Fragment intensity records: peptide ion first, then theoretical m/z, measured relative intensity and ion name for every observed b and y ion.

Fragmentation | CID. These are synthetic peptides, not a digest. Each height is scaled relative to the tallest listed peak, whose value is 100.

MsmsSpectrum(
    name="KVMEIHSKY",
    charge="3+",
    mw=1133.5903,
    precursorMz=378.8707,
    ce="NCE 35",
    mz=np.array([907.434, 825.429, 776.394, 738.397, 647.351, 601.338, 534.267, 503.755, 488.254, 454.221, 413.218, 397.208, 388.701, 369.702, 359.211, 324.179, 310.176, 301.173, 267.637, 244.631, 228.171, 199.108, 182.081, 180.109]),
    intensity=np.array([1, 1, 4, 1, 3, 3, 7, 47, 16, 37, 2, 13, 1, 5, 1, 100, 1, 1, 15, 1, 1, 1, 6, 1]),
    label=["y7+", "b7+", "y6+", "b6+", "y5+", "b5+", "y4+", "y8++", "b4+", "y7++", "b7++", "y3+", "y6++", "b6++", "b3+", "y5++", "y2+", "b5++", "y4++", "b4++", "b2+", "y3++", "y1+", "b3++"]
)

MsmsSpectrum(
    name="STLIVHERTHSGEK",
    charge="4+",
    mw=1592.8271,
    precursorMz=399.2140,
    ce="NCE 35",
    mz=np.array([943.459, 814.417, 780.425, 724.368, 703.381, 659.847, 658.315, 646.839, 631.336, 590.297, 587.820, 540.763, 519.291, 514.324, 502.939, 483.248, 472.233, 440.234, 431.562, 421.226, 420.209, 415.255, 407.712, 393.867, 392.216, 390.716, 360.844, 333.177, 326.195, 315.158, 312.847, 302.171, 279.138, 276.155, 272.144, 220.110, 210.608, 189.087, 186.427, 167.092, 147.113, 138.581]),
    intensity=np.array([1, 1, 1, 1, 1, 1, 1, 10, 1, 28, 1, 14, 1, 3, 25, 13, 14, 4, 60, 1, 4, 2, 1, 1, 2, 100, 10, 3, 1, 1, 1, 2, 1, 1, 1, 1, 2, 21, 1, 1, 3, 1]),
    label=["y8+", "y7+", "b7+", "b13++", "y12++", "b12++", "y6+", "y11++", "b11++", "y10++", "b10++", "y9++", "b9++", "b5+", "y13+++", "b13+++", "y8++", "b12+++", "y11+++", "b11+++", "y4+", "b4+", "y7++", "y10+++", "b10+++", "b7++", "y9+++", "y3+", "b6++", "y8+++", "b8+++", "b3+", "y5++", "y2+", "y7+++", "y6+++", "y4++", "b2+", "y5+++", "y3++", "y1+", "y2++"]
)

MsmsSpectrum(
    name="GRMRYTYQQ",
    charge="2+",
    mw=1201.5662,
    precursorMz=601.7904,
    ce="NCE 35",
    mz=np.array([1056.504, 989.451, 928.446, 858.410, 765.382, 702.309, 664.335, 573.280, 539.246, 528.756, 501.271, 495.229, 464.727, 438.198, 429.709, 383.195, 345.170, 332.671, 275.135, 251.139, 214.130]),
    intensity=np.array([3, 18, 4, 7, 1, 3, 2, 2, 3, 100, 8, 1, 14, 4, 1, 3, 4, 1, 8, 3, 2]),
    label=["b8+", "y7+", "b7+", "y6+", "b6+", "y5+", "b5+", "y8++", "y4+", "b8++", "b4+", "y7++", "b7++", "y3+", "y6++", "b6++", "b3+", "b5++", "y2+", "b4++", "b2+"]
)

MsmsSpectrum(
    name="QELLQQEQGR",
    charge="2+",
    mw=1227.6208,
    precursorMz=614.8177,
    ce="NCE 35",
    mz=np.array([1100.569, 1054.516, 997.495, 971.527, 869.436, 858.443, 745.359, 740.394, 617.300, 550.788, 489.242, 486.267, 484.277, 429.725, 373.183, 371.193, 360.199, 258.108, 232.140, 175.119]),
    intensity=np.array([1, 3, 6, 28, 7, 32, 100, 5, 1, 3, 48, 19, 16, 20, 5, 18, 33, 11, 21, 2]),
    label=["y9+", "b9+", "b8+", "y8+", "b7+", "y7+", "y6+", "b6+", "y5+", "y9++", "y4+", "y8++", "b4+", "y7++", "y6++", "b3+", "y3+", "b2+", "y2+", "y1+"]
)

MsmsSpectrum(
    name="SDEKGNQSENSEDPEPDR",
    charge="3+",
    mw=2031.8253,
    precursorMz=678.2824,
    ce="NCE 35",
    mz=np.array([1646.641, 1420.546, 1402.572, 1305.519, 1274.513, 1187.481, 1176.476, 1089.444, 1058.438, 975.401, 973.404, 944.396, 929.864, 915.890, 872.351, 857.364, 851.369, 846.359, 823.824, 787.322, 759.327, 759.303, 758.811, 728.321, 710.777, 701.789, 653.263, 637.760, 631.268, 613.294, 594.244, 588.742, 545.226, 529.723, 517.225, 516.241, 488.204, 472.701, 460.204, 429.185, 423.683, 387.199, 380.167, 364.664, 332.109, 316.138, 307.151, 290.146, 259.116, 230.606, 203.066, 194.103]),
    intensity=np.array([1, 8, 1, 3, 1, 1, 2, 5, 10, 14, 1, 13, 3, 4, 1, 17, 1, 5, 13, 2, 19, 19, 1, 46, 56, 33, 22, 13, 7, 100, 4, 16, 10, 9, 2, 6, 5, 3, 1, 2, 2, 23, 1, 5, 2, 1, 20, 1, 1, 1, 1, 1]),
    label=["b15+", "b13+", "y12+", "b12+", "y11+", "y10+", "b11+", "b10+", "y9+", "b9+", "y17++", "y8+", "b17++", "y16++", "b16++", "y7+", "y15++", "b8+", "b15++", "y14++", "b7+", "b14++", "y13++", "y6+", "b13++", "y12++", "b12++", "y11++", "b6+", "y5+", "y10++", "b11++", "b10++", "y9++", "b5+", "y4+", "b9++", "y8++", "b4+", "y7++", "b8++", "y3+", "b7++", "y6++", "b3+", "b6++", "y5++", "y2+", "b5++", "b4++", "b2+", "y3++"]
)

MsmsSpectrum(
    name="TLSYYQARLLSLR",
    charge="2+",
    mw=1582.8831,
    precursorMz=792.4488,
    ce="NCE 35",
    mz=np.array([1409.779, 1369.759, 1296.695, 1282.727, 1209.663, 1119.663, 1096.579, 983.495, 956.600, 828.541, 827.393, 757.504, 756.356, 741.925, 705.393, 685.383, 641.867, 628.298, 605.335, 601.403, 560.335, 548.793, 488.319, 478.804, 465.234, 379.256, 375.235, 302.171, 288.203]),
    intensity=np.array([100, 3, 29, 6, 72, 8, 29, 41, 9, 12, 6, 31, 44, 35, 15, 49, 19, 19, 9, 77, 16, 16, 26, 13, 3, 8, 47, 10, 9]),
    label=["b12+", "y11+", "b11+", "y10+", "b10+", "y9+", "b9+", "b8+", "y8+", "y7+", "b7+", "y6+", "b6+", "y12++", "b12++", "y11++", "y10++", "b5+", "b10++", "y5+", "y9++", "b9++", "y4+", "y8++", "b4+", "y6++", "y3+", "b3+", "y2+"]
)

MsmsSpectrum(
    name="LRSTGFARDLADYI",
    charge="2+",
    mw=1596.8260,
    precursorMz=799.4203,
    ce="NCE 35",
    mz=np.array([1484.749, 1328.648, 1241.616, 1188.648, 1140.568, 1117.611, 1083.547, 1004.527, 936.479, 889.500, 865.441, 742.878, 733.873, 733.399, 709.340, 662.362, 652.341, 621.312, 594.828, 594.313, 559.309, 542.277, 515.294, 502.767, 481.229, 458.272, 445.254, 433.224, 410.192, 367.203, 357.224, 295.165, 270.192]),
    intensity=np.array([1, 5, 1, 1, 1, 1, 1, 1, 1, 1, 1, 34, 10, 10, 1, 1, 100, 1, 2, 1, 2, 4, 1, 24, 1, 1, 2, 1, 1, 1, 1, 1, 1]),
    label=["y13+", "y12+", "y11+", "b11+", "y10+", "b10+", "y9+", "b9+", "y8+", "b8+", "y7+", "y13++", "b13++", "b7+", "y6+", "b6+", "b12++", "y11++", "b11++", "y5+", "b10++", "y9++", "b5+", "b9++", "y4+", "b4+", "b8++", "y7++", "y3+", "b7++", "b3+", "y2+", "b2+"]
)